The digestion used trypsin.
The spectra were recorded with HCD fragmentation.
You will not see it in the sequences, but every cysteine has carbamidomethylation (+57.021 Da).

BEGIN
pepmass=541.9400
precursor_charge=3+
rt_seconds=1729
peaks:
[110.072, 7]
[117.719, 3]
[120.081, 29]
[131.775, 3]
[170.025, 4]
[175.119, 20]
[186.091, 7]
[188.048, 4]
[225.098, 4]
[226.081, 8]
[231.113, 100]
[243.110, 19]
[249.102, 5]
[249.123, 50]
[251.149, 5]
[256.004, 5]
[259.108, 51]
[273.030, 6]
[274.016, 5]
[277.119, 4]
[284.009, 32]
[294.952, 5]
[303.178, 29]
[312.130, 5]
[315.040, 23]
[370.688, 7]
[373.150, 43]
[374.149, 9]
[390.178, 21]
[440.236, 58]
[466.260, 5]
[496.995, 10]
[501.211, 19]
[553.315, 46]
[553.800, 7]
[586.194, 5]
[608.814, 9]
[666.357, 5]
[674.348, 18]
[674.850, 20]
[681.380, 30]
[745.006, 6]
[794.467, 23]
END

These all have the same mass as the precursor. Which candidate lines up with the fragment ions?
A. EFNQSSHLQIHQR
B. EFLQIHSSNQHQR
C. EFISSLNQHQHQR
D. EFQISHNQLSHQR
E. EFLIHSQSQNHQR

A fits best. The counts of b and y ions that match are 9 for A, 5 for B, 5 for C, 5 for D and 5 for E.

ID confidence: very high, 99%
Explained peaks:
110.072  imm H
120.081  imm F
175.119  y_1
225.098  int SH
243.110  int NQ
249.123  a_2
251.149  int HL
259.108  b_2-H2O
277.119  b_2
303.178  y_2
312.130  int SSH
373.150  b_3-H2O
390.178  int FNQ
440.236  y_3
466.260  y_7²⁺
501.211  b_4-H2O
553.315  y_4
608.814  y_10-NH3²⁺
674.348  y_11²⁺
674.850  y_11²⁺ isotope
681.380  y_5
794.467  y_6